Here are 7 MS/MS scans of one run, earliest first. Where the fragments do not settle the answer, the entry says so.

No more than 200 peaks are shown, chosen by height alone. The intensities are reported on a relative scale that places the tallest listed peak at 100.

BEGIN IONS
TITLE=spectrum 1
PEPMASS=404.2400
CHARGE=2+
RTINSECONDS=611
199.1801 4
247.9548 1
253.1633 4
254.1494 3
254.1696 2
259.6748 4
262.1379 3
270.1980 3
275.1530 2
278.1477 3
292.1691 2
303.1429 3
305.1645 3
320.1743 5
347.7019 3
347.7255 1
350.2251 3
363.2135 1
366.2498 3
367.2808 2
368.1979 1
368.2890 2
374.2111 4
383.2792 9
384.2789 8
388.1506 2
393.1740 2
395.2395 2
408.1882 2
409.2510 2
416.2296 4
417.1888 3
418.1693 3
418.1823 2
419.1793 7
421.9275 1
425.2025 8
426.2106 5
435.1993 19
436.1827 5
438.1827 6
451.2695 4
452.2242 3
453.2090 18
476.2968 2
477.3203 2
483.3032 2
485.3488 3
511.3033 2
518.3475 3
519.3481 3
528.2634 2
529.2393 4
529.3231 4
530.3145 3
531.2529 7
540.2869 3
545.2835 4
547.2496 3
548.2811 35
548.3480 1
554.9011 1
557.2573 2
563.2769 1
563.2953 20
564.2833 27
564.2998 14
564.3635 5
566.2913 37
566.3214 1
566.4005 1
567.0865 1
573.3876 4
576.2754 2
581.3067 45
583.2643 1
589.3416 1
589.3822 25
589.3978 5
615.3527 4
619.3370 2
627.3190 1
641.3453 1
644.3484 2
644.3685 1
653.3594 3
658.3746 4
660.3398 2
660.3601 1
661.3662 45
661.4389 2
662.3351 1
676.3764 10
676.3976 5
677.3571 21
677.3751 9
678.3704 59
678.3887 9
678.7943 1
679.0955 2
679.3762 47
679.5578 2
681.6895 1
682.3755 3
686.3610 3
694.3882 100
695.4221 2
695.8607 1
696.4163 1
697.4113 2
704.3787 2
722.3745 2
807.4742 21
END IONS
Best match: not identified

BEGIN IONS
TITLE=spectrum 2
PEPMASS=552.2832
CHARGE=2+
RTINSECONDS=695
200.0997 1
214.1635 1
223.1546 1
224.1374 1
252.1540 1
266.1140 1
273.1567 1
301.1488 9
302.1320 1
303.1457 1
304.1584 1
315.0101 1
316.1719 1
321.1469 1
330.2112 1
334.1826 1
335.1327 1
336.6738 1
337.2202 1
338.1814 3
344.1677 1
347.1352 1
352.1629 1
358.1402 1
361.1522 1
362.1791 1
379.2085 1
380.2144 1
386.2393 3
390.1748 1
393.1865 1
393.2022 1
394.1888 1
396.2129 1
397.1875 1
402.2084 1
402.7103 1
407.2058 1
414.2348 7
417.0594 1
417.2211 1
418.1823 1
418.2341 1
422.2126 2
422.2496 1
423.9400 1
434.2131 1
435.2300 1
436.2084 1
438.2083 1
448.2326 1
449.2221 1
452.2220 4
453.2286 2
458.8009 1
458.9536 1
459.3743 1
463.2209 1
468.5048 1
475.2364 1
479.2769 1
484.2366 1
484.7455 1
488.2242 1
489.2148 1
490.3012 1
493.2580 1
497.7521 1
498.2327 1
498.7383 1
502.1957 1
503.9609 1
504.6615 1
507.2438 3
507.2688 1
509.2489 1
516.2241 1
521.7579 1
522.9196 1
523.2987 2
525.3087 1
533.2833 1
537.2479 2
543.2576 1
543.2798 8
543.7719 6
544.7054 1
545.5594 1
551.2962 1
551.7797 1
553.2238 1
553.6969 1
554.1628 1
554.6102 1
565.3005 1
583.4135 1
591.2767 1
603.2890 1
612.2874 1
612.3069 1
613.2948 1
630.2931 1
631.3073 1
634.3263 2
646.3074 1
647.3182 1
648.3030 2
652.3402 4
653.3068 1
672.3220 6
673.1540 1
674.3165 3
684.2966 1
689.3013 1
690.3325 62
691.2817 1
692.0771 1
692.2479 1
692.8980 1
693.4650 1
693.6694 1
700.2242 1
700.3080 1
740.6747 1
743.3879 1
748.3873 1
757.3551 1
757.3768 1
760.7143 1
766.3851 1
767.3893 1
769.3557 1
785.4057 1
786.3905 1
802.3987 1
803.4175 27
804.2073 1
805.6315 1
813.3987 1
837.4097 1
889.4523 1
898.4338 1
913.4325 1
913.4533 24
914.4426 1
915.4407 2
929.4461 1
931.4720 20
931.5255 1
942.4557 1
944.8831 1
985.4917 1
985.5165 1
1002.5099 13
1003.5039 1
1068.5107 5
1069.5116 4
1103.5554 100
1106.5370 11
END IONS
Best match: no peptide assigned

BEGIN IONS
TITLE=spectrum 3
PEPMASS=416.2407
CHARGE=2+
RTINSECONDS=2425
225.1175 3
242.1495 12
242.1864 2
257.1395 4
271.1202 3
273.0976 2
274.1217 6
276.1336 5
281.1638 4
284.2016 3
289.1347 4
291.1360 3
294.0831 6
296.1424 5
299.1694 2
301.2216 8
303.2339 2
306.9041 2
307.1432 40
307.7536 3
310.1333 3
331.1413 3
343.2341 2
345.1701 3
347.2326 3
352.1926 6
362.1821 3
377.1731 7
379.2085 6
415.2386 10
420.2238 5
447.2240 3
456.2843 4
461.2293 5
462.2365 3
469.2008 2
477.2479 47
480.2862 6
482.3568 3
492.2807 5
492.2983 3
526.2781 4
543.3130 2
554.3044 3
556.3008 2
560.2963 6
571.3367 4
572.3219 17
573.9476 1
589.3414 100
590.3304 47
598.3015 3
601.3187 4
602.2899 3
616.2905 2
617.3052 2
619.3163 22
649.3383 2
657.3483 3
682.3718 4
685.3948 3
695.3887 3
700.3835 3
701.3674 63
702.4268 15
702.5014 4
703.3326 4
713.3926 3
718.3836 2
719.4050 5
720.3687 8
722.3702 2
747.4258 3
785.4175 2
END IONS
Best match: LQIGLC(+57.02)K (confidence 90%)
Modifications: carbamidomethylation on C6 | Theoretical neutral mass: 830.4684 Da | Explained intensity: 37% | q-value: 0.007 | Species: Flavobacterium johnsoniae
Fragment matches: b2 (242.15) | QIG internal (299.17) | y2 (307.14) | GLC(+57.02) internal (331.14) | y3 (420.22) | y4 (477.25) | y5 (590.33) | y6-NH3 (701.37) | y6 (718.38)

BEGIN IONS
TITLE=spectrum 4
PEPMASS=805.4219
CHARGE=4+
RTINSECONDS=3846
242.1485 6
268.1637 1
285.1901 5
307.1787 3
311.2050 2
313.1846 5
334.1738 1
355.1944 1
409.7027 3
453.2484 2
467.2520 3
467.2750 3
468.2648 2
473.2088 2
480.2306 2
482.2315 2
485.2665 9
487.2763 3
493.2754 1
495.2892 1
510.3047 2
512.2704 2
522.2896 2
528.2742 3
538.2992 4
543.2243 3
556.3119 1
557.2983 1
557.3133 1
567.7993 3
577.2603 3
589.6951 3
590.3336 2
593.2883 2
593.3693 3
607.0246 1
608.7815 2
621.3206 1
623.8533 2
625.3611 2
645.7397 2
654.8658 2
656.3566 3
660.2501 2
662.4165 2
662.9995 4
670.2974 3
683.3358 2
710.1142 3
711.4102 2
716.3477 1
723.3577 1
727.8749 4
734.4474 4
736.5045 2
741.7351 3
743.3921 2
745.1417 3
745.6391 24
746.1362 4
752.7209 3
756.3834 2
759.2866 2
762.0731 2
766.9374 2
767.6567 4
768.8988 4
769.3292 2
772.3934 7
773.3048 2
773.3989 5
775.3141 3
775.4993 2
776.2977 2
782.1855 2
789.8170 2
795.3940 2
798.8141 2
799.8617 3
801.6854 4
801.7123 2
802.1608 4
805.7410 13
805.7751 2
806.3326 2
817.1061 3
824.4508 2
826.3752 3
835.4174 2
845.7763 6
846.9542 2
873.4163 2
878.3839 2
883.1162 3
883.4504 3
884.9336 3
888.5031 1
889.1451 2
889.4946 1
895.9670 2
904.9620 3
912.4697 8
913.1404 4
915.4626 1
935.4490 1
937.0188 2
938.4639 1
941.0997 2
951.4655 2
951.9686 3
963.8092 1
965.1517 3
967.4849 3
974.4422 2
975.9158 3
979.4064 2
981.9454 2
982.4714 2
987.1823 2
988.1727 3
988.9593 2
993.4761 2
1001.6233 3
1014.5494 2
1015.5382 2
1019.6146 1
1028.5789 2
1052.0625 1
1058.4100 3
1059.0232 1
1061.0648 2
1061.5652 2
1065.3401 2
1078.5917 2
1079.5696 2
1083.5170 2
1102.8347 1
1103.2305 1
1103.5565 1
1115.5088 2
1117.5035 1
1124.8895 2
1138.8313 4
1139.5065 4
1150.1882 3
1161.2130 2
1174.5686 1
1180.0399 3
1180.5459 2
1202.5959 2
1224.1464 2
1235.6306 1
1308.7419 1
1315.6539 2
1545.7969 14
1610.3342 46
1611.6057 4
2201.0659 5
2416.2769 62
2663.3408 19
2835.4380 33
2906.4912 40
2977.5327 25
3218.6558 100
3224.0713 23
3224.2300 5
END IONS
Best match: unknown

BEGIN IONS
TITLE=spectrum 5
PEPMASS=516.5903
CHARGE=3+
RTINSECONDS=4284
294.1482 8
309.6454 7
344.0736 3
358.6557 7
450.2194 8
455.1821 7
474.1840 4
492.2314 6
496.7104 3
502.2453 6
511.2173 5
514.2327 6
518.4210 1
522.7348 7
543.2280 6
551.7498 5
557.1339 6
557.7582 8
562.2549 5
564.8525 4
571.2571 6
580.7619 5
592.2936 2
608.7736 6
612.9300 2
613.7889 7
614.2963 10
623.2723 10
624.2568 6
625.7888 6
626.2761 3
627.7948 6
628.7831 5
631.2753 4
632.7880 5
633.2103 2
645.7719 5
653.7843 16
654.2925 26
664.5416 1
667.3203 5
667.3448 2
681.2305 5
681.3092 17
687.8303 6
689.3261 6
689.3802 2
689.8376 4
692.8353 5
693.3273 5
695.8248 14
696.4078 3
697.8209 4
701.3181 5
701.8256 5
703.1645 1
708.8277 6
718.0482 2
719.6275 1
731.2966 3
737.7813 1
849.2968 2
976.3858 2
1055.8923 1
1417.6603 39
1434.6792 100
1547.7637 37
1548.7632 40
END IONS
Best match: none found

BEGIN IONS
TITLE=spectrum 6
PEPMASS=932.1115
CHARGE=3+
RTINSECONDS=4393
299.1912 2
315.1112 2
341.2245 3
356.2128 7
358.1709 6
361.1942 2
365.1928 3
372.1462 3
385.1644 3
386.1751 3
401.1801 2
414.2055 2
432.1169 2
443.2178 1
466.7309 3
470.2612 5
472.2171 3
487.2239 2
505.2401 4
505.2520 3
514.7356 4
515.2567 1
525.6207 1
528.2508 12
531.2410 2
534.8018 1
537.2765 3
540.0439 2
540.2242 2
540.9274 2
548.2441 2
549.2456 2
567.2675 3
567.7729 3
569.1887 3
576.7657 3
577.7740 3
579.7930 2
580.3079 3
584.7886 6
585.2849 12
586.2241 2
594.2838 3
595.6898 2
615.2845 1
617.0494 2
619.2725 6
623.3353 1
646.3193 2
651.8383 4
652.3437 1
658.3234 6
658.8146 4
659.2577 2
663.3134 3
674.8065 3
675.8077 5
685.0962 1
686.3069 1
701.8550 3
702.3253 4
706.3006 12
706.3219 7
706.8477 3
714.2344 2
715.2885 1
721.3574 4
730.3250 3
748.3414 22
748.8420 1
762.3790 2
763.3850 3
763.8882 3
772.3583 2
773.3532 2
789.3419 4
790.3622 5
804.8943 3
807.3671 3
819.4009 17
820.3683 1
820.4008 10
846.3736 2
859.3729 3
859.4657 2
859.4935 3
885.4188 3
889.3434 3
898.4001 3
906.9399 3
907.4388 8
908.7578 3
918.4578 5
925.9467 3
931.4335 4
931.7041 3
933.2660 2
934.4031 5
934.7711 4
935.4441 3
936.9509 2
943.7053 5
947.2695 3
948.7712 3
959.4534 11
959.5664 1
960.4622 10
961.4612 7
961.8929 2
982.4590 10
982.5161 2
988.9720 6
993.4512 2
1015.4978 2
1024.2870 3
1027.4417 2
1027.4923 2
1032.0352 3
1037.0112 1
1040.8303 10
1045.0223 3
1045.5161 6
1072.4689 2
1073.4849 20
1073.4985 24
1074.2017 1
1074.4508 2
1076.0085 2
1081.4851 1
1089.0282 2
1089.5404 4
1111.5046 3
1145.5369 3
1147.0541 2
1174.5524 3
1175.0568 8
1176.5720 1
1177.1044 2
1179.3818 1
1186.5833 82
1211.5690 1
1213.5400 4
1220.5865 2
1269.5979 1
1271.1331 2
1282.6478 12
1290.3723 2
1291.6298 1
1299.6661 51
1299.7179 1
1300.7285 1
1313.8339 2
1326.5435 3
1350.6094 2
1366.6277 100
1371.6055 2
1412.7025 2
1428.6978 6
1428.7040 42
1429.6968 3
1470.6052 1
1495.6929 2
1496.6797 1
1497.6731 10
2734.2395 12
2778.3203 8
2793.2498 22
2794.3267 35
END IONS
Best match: none found

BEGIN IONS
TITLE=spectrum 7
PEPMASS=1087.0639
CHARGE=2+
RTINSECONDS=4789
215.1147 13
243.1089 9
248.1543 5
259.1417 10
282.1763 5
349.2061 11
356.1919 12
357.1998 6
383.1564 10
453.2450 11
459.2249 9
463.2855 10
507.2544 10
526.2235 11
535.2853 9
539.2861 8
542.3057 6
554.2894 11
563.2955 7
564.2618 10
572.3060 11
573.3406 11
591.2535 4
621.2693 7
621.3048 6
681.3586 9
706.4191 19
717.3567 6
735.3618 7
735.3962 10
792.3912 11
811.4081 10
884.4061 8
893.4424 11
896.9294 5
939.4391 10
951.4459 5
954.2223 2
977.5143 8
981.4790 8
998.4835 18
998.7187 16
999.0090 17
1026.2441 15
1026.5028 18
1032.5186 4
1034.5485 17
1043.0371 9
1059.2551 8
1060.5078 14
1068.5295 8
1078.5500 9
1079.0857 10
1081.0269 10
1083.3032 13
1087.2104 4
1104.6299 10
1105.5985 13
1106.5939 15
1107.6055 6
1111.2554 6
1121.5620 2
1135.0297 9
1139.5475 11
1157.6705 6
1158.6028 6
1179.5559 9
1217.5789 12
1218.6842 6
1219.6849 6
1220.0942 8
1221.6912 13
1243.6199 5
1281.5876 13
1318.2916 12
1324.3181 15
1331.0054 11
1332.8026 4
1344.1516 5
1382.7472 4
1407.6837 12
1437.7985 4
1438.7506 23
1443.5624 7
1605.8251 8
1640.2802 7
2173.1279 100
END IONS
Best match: none found
Several fragments fit a peptide of similar m/z: GATASALYGYLAGNGVLMITTK, charge 2, m/z 1086.57; its peaks: y3 (349.21) | b7 (572.31) | y6 (706.42) | b8 (735.36) | b9 (792.39) | b11 (1068.53)

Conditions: The sample derives from Flavobacterium johnsoniae. The sample: medium: CYE medium. Cleavage enzyme: trypsin. Mass spectrometer: timsTOF Pro.